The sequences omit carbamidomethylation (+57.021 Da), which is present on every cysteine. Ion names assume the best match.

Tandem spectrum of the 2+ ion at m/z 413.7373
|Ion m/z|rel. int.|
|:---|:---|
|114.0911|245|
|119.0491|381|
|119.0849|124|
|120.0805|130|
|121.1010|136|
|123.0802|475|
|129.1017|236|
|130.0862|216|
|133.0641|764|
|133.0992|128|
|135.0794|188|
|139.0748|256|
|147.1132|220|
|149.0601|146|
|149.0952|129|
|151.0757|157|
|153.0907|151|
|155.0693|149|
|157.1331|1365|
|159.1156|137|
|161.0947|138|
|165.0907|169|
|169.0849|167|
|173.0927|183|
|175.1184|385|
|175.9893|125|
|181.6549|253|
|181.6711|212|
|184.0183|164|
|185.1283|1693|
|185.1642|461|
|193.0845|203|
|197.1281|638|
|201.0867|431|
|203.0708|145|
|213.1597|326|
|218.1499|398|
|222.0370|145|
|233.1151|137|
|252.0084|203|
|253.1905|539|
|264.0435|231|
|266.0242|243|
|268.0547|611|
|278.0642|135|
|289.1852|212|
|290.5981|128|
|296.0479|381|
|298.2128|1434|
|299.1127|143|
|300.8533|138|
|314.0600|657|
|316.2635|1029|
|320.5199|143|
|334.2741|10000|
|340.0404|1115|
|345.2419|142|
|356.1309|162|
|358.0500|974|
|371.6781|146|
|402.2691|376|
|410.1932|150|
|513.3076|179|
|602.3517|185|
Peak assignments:
ion	m/z
a(2)	197.1281
y(2)	218.1499
y(4)	402.2691
y(1)-H2O	129.1017
y(1)	147.1132
y(1)-NH3	130.0862
y(3)	289.1852
y(6)	602.3517
y(5)-H2O	513.3076
Top hit: (-17.03)-QIAELAAK (90%)
Monoisotopic mass: 825.4596 Da | Error: +0.5 ppm | Intensity explained: 8% | Bonds covered: 5 of 7 | Protein match: NADPH-dependent FMN reductase-like domain-containing protein (Rv3054c, P95105) | Neutral mass: 825.460 Da

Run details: The sample was sourced from Mycobacterium tuberculosis H37Rv. Peptides were produced with trypsin as the protease. The experiment used Orbitrap Eclipse as its mass spectrometer.